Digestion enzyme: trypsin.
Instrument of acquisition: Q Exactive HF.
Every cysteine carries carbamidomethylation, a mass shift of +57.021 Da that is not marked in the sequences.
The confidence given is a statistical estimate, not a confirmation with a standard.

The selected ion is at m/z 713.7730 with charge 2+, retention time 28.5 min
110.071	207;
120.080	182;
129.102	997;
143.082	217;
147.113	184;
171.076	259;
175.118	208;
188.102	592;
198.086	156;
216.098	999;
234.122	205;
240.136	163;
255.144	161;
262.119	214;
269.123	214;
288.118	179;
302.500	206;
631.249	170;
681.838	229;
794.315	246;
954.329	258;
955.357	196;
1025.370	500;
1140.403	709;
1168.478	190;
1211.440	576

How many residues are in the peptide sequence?
Residues: 12.

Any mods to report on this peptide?
Modifications to report: none.

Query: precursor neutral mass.
The calculation (m/z − 1.00728) × 2 returns 1425.531 Da.

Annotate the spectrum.
255.144 [y_2 +HV], 631.249 [y_5 +CTD], 794.315 [y_6 +Y], 954.329 [y_7 +C], 1025.370 [y_8 +A], 1140.403 [y_9 +D], 1211.440 [y_10 +A], 216.098 [b_2 +NT], 198.086 [b_2-H2O], 269.123 [b_3-H2O], 188.102 [a_2], 288.118 [int. TAD], 110.071 [imm H]

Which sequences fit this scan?
NTADACYCTDHV (prob. 99%)

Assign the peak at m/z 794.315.
Ion: y_6. m/z: 794.315. Corresponds to the last 6 residues (YCTDHV), charge 1+.

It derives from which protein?
Peptidase S1 domain-containing protein (100116990, A0A7M6UDR1), residues 325 to 336.

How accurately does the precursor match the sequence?
The deviation from the calculated m/z of 713.7717 is +1.8 ppm.

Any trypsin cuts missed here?
No site was missed.